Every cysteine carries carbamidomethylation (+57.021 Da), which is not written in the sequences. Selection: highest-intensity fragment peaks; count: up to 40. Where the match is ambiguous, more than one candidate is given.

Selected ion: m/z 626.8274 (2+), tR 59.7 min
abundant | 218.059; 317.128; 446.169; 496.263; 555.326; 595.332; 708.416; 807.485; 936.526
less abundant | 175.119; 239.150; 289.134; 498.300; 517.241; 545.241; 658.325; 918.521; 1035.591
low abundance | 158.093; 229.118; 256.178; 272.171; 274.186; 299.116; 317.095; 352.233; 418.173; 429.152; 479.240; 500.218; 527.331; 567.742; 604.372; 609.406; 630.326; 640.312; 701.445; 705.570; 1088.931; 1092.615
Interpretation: CGVEVLVPSHR, 99%
PTMs: only the fixed ones
Formula: C53H89N17O16S
Monoisotopic mass: 1251.6394 Da
Mass error: +0.7 ppm
Intensity explained: 83%
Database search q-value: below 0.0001
Source protein: Phenylalanine--tRNA ligase beta subunit (pheT, O67620)
Location: 435-445
Species: Aquifex aeolicus
Stretches of unproven order: P8-H10
Peak annotations:
m/z 175.119: y1
m/z 496.263: y4
m/z 595.332: y5
m/z 708.416: y6
m/z 807.485: y7
m/z 936.526: y8
m/z 1035.591: y9
m/z 1092.615: y10
m/z 218.059: b2
m/z 317.128: b3
m/z 446.169: b4
m/z 545.241: b5
m/z 658.325: b6
m/z 158.093: y1-NH3
m/z 479.240: y4-NH3
m/z 918.521: y8-H2O
m/z 299.116: b3-H2O
m/z 640.312: b6-H2O
m/z 289.134: a3
m/z 418.173: a4
m/z 517.241: a5
m/z 630.326: a6
m/z 229.118: int. VE

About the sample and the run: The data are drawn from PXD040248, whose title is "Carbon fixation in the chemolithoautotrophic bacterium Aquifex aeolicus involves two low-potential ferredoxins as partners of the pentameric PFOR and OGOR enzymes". Origin (species): Aquifex aeolicus. The sample: strain: VF5; material: cells; medium: SME mineral medium with H2/CO2 and thiosulfate; time: late exponential phase; extract: soluble fraction. Protein digestion was performed with trypsin. Instrument = Q Exactive; fragmentation = HCD.